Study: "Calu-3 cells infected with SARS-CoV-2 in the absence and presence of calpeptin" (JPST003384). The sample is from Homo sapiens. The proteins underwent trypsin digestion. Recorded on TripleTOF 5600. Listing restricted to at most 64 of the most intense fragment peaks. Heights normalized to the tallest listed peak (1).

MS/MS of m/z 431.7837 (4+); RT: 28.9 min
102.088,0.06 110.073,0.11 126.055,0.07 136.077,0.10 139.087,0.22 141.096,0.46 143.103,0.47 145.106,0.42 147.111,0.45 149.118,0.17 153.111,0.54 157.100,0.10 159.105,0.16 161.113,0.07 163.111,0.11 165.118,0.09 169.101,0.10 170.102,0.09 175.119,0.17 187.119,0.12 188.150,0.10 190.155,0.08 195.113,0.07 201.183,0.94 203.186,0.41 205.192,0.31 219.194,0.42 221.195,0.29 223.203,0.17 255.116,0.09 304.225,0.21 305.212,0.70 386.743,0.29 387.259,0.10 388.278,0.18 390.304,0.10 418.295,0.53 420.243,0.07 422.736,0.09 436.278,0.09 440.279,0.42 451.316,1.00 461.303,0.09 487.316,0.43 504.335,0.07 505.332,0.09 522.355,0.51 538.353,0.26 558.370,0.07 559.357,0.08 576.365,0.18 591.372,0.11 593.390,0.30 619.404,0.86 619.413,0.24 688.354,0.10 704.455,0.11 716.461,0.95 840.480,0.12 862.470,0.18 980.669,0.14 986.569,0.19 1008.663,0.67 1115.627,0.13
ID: [iTRAQ8plex]-LSAK[iTRAQ8plex]PPAK[iTRAQ8plex]
How sure: 99%
PTMs: an iTRAQ 8-plex tag on the N-terminus, an iTRAQ 8-plex tag on K4 and an iTRAQ 8-plex tag on K8 | Elemental formula: C58[13C]21H138N19[15N]3O19 | Theoretical neutral mass: 1723.1124 Da | Mass error: -3.9 ppm | Precursor neutral mass: 1723.106 Da
Ion assignments: 305.212 tag ion; 390.304 a1; 418.295 b1; 436.278 y7+++; 451.316 y1; 487.316 b2-H2O; 505.332 b2; 522.355 y2; 576.365 b3; 591.372 internal-SAK[iTRAQ8plex]; 619.404 y3; 716.461 y4; 980.669 a4; 1008.663 b4